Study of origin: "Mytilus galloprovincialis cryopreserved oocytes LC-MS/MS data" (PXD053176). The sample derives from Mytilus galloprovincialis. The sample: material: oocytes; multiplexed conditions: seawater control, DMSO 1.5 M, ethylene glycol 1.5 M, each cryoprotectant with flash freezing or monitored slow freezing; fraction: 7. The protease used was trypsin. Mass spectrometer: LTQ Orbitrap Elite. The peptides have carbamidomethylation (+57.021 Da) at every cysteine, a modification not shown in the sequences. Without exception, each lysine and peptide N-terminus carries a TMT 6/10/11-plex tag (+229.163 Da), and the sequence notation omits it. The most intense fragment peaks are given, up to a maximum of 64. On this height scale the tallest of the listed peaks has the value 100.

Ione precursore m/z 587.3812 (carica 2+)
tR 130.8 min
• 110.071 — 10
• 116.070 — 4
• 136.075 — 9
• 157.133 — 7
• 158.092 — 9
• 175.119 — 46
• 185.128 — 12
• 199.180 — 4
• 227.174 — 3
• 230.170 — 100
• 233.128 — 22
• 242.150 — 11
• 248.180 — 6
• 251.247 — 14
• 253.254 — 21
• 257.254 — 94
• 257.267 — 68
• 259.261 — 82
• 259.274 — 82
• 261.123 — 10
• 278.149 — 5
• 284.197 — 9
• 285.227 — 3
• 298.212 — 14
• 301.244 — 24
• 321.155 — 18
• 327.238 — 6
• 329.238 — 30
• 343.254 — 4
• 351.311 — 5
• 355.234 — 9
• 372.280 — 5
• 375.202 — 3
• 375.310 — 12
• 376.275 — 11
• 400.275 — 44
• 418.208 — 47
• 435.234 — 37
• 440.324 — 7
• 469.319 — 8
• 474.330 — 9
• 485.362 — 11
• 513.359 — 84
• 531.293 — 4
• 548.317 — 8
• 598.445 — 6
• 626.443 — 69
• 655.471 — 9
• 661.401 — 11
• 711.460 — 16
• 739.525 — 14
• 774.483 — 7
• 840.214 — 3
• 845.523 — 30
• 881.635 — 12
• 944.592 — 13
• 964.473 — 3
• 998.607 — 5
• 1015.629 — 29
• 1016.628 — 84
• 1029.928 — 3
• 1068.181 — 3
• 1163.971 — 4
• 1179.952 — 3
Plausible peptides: {"VAIIIPYR": "very high, 98%"}
Chemical formula: C54[13C]4H97N12[15N]O12
Calculated mass: 1172.7484 Da
Matched intensity: 46%
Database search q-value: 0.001
Observed mass: 1172.748 Da
Identified fragments: 136.075 [Imm-Y], 158.092 [y1-NH3], 175.119 [y1], 230.170 [intact tag], 298.212 [internal AII], 301.244 [a1], 321.155 [y2-NH3], 329.238 [b1], 372.280 [a2], 400.275 [b2], 418.208 [y3-NH3], 435.234 [y3], 485.362 [a3], 513.359 [b3], 531.293 [y4-NH3], 548.317 [y4], 598.445 [a4], 626.443 [b4], 661.401 [y5], 739.525 [b5], 774.483 [y6], 845.523 [y7]